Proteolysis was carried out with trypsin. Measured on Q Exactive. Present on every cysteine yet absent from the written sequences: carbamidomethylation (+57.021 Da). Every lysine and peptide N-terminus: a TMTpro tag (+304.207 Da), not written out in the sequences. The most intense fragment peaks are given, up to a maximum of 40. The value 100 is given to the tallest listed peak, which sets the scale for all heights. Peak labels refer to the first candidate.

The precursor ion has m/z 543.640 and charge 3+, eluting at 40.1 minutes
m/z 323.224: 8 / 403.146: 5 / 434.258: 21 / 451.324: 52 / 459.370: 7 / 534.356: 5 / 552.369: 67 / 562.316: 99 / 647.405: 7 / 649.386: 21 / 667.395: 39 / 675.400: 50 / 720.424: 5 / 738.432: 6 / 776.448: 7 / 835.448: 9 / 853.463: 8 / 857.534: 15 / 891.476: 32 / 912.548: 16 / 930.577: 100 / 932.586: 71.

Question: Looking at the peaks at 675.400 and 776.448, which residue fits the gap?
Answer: The gap comes to 101.048. The residue that fits is threonine (T), residue mass 101.048.

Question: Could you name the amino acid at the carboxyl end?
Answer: It is lysine (K).

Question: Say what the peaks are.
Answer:
ion	m/z
y1+ +K	451.32
y2+ +T	552.37
y3+ +D	667.40
y4+ +A	738.43
y5+ +D	853.46
b1+ +E	434.26
b2+ +Q	562.32
b3+ +L	675.40
b4+ +T	776.45
b5+ +D	891.48
y2-H2O+	534.36
y3-H2O+	649.39
y4-H2O+	720.42
y5-H2O+	835.45
a3+	647.41
internal-TDAD	403.15

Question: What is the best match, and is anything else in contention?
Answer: EQLTDADTK, 99%

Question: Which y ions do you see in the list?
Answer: y1, y2, y3, y4 and y5.